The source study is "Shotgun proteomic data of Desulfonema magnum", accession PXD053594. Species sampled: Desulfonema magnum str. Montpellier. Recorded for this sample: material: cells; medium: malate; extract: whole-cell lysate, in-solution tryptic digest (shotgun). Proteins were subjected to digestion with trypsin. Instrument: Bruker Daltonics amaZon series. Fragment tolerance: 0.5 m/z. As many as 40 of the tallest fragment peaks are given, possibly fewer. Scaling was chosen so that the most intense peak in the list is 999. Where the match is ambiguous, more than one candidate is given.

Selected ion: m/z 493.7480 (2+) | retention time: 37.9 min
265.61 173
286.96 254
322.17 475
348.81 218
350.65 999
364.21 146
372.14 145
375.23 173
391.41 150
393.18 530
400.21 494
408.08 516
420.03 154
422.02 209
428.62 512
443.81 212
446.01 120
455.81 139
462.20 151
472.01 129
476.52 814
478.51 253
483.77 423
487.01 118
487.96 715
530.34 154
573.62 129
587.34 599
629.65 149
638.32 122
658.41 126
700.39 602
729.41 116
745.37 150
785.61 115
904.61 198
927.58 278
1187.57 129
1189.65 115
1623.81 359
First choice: GNDLGHAFR (0.99)
PTMs: none
Mass error: +8.6 ppm
Matched intensity: 44%
Backbone bonds with an ion: 6 of 8
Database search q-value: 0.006
Source protein: Fumarate hydratase class I (fumA, A0A975BU05)
Location: 258-266
Species: Desulfonema magnum
Precursor neutral mass: 985.481 Da
Residues the ladder does not order: G1-N2, F8-R9
Peak identities:
  322.17 y2
  393.18 y3
  530.34 y4
  265.61 y4^2
  587.34 y5
  700.39 y6
  350.65 y6^2
  408.08 y7^2
  286.96 b3
  400.21 b4
  375.23 y3-H2O
  372.14 a4